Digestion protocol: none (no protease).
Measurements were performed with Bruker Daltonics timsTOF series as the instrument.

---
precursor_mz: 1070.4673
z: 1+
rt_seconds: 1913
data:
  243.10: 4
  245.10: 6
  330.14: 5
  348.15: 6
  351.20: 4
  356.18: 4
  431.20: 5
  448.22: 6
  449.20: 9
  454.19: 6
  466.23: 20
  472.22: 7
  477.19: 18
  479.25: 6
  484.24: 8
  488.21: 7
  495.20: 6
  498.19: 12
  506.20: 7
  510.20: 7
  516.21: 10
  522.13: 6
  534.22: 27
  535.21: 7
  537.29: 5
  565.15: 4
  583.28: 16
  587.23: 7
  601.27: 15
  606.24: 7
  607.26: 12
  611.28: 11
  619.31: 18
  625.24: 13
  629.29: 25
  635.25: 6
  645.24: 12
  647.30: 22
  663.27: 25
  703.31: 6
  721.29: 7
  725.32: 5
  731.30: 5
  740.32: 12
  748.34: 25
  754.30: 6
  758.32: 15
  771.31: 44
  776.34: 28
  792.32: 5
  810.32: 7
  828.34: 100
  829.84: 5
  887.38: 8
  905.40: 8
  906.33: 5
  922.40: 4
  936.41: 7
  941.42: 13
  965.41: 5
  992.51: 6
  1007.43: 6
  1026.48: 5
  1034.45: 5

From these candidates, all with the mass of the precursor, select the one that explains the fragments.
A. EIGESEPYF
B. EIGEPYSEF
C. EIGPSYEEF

Candidate C. Compare the matched b and y ions: 4 for A, 5 for B and 8 for C.

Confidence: 99%
Peak annotations:
330.14 → int PSY-H2O
348.15 → int PSY
466.23 → b5-H2O
477.19 → int PSYE
484.24 → b5
587.23 → y4
606.24 → int PSYEE
619.31 → a6
629.29 → b6-H2O
647.30 → b6
748.34 → a7
758.32 → b7-H2O
771.31 → y6
776.34 → b7
810.32 → y7-H2O
828.34 → y7
887.38 → b8-H2O
905.40 → b8
941.42 → y8